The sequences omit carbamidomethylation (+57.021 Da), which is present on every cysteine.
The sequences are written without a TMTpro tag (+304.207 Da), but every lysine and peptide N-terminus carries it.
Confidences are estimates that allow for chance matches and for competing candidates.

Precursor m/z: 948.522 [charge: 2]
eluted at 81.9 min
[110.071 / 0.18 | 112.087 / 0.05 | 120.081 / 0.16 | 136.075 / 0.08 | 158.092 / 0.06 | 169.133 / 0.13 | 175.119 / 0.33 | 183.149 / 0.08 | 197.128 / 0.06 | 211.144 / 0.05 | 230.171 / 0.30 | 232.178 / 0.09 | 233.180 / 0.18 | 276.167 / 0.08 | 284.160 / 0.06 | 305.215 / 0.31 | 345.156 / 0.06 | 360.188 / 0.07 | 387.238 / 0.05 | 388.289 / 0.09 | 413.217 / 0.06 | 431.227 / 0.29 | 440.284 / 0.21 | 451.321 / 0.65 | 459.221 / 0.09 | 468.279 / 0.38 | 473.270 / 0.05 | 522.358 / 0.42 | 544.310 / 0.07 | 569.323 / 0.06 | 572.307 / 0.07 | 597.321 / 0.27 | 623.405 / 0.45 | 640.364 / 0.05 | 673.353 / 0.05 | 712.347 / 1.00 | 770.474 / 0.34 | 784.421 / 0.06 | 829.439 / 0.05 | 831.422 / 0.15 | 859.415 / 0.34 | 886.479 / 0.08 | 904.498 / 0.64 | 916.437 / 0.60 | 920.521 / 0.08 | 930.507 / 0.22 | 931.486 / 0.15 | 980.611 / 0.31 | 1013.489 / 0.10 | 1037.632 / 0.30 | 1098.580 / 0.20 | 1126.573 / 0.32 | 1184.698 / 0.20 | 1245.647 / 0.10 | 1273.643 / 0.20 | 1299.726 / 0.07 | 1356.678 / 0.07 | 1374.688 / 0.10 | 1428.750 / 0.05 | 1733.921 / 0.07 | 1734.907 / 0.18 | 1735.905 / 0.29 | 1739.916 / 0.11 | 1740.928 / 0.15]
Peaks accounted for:
120.081 → immonium F
136.075 → immonium Y
183.149 → internal PL-CO
211.144 → internal PL
305.215 → tag ion
440.284 → a1+
451.321 → y1+
468.279 → b1+
522.358 → y2+
569.323 → a2+
597.321 → b2+
623.405 → y3+
712.347 → b3+
770.474 → y4+
831.422 → a4+
859.415 → b4+
916.437 → b5+
980.611 → y6+
1013.489 → b6+
1037.632 → y7+
1098.580 → a7+
1126.573 → b7+
1184.698 → y8+
1245.647 → a8+
1273.643 → b8+
1299.726 → y9+
1356.678 → b9-H2O+
1374.688 → b9+
Best candidate: YEDFGPLFTAK
Probability correct: 99%
Modifications: only the fixed ones
Calculated mass: 1895.0326 Da
Explained intensity: 62%
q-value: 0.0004
Measured neutral mass: 1895.029 Da
Stretches of unproven order: none

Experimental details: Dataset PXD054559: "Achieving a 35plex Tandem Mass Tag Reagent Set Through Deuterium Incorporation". Derived from Homo sapiens. Sample details: material: cells. The proteins had been digested by trypsin. Fragmentation mode: HCD.